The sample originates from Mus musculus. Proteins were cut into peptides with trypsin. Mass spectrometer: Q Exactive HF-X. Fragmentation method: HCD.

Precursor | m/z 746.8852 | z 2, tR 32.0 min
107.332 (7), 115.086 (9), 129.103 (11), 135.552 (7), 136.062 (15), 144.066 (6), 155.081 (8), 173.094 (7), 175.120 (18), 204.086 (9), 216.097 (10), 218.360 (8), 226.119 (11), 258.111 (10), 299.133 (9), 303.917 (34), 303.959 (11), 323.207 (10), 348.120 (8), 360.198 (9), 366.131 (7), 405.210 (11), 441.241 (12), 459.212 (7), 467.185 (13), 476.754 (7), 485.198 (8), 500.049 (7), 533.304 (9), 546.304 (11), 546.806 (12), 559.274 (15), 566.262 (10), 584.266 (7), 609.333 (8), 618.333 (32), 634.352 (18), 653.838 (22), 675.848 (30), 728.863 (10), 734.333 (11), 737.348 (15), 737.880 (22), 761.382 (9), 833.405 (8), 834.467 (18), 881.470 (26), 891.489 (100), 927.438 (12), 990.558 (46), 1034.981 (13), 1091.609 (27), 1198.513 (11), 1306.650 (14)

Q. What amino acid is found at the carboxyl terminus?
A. R, arginine.

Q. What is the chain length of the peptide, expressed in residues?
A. 15 residues.

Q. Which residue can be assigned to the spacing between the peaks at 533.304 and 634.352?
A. With a residue mass of 101.048, threonine (T) matches the gap of 101.048.

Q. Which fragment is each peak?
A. a2+ = 115.086, y1+ = 175.120, b3+ = 258.111, y3+ = 405.210, b6-H2O+ = 485.198, y4+ = 533.304, y10++ = 546.304, y10++ 13C = 546.806, b7-H2O+ = 584.266, y12-H2O++ = 609.333, y12++ = 618.333, y5+ = 634.352, y13++ = 675.848, precursor-H2O++ = 737.880, y7+ = 834.467, y8+ = 891.489, y9+ = 990.558, y10+ = 1091.609

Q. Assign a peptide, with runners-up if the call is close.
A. AADGSTVGTVTKTER (99%)

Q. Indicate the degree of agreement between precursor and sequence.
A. +2.0 ppm, based on a calculated m/z of 746.8837.

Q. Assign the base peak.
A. m/z 891.489 is assigned as y8+, that is, the last 8 residues (GTVTKTER), charge 1+.

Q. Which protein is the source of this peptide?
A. Smoothelin (Smtn, Q921U8), residues 655 to 669.

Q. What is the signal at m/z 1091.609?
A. Peak m/z 1091.609 -> y10+: the last 10 residues (TVGTVTKTER), charge 1+.